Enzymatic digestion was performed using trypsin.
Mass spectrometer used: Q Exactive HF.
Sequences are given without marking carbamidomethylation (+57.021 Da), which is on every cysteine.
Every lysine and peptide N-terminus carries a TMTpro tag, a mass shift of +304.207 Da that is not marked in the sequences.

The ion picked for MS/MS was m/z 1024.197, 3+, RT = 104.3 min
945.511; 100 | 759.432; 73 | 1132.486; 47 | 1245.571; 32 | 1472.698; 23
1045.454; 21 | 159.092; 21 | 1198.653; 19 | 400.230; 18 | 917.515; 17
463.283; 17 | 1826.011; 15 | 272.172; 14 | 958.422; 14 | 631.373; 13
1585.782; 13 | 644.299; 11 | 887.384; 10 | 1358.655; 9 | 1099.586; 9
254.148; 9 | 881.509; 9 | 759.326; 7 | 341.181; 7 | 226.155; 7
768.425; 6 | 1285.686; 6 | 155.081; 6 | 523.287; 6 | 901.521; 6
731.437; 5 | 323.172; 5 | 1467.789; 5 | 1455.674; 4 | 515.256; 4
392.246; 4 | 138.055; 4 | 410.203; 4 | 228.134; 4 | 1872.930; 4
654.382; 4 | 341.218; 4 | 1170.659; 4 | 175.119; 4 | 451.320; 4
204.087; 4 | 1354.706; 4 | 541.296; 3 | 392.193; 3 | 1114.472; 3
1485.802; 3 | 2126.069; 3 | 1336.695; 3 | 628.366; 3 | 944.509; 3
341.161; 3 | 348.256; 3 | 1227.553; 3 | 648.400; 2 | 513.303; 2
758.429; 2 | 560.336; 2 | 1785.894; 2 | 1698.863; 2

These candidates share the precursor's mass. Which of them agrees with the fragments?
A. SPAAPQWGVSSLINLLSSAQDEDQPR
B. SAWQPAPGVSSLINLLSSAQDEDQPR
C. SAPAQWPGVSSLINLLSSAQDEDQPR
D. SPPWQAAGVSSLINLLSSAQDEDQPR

Which one? C, SAPAQWPGVSSLINLLSSAQDEDQPR. Matched b and y ions by option: 25 for A, 26 for B, 29 for C and 23 for D.

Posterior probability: 0.99
Marked peaks:
mz,ion
945.51,b6
759.43,b5
1132.49,y10
1245.57,y11
1472.70,y13
1045.45,y9
159.09,W immonium
1198.65,b9
400.23,y3
917.52,a6
463.28,b2
1826.01,b15
272.17,y2
958.42,y8
631.37,b4
1585.78,y14
644.30,y5
887.38,y7
1358.66,y12
1099.59,b8
254.15,int. PGV
759.33,y6
341.18,int. PGVS
1285.69,b10
155.08,int. PG
731.44,a5
1467.79,b12-H2O
1455.67,y13-NH3
515.26,y4
392.25,b1
228.13,int. IN
1872.93,y17
341.22,int. LIN
1170.66,a9
175.12,y1
1354.71,b11-H2O
541.30,int. PGVSSL
1114.47,y10-H2O
1485.80,b12
2126.07,y20
341.16,int. WPG
1227.55,y11-H2O
560.34,b3
1785.89,y16
1698.86,y15